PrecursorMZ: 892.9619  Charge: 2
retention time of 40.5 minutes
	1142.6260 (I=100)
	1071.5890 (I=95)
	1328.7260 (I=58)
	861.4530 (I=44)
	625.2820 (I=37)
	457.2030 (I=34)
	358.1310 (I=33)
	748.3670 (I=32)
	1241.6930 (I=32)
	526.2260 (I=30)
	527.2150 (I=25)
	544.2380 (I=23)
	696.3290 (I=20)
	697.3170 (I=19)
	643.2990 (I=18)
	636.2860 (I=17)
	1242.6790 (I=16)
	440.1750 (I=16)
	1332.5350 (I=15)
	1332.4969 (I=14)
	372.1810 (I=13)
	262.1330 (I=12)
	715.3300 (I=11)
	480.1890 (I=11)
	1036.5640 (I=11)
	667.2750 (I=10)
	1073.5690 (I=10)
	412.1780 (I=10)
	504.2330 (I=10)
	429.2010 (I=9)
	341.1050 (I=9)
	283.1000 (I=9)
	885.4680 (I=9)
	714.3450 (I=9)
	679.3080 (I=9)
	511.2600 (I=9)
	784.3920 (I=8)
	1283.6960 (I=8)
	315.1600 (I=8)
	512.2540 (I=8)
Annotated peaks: y6+ 748.3670 | y7+ 861.4530 | y9+ 1071.5890 | y10+ 1142.6260 | y11+ 1241.6930 | y12+ 1328.7260 | b4+ 358.1310 | b5+ 457.2030 | b6+ 544.2380 | b7+ 643.2990 | b8+ 714.3450 | b3-H2O+ 283.1000 | b4-NH3+ 341.1050 | b5-NH3+ 440.1750 | b6-H2O+ 526.2260 | b6-NH3+ 527.2150 | b8-H2O+ 696.3290 | b8-NH3+ 697.3170
Candidate: NADGVSVAPLLLMNQDK
P(correct): 0.99
Next best: none
Formula: C76H129N21O26S
Calculated monoisotopic mass: 1783.9138 Da
Matched intensity: 70%

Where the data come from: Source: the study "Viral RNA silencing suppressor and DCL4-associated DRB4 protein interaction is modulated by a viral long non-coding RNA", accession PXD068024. This one is from Nicotiana benthamiana. Recorded for this sample: material: leaf; treatment: TurboID-EYFP-p14 (bait); extract: streptavidin enrichment of biotinylated proteins; dose: 200 µM biotin; time: 40 h post-infiltration plus 6 h biotin; method: timsTOF Pro 2, DDA. enzyme=trypsin.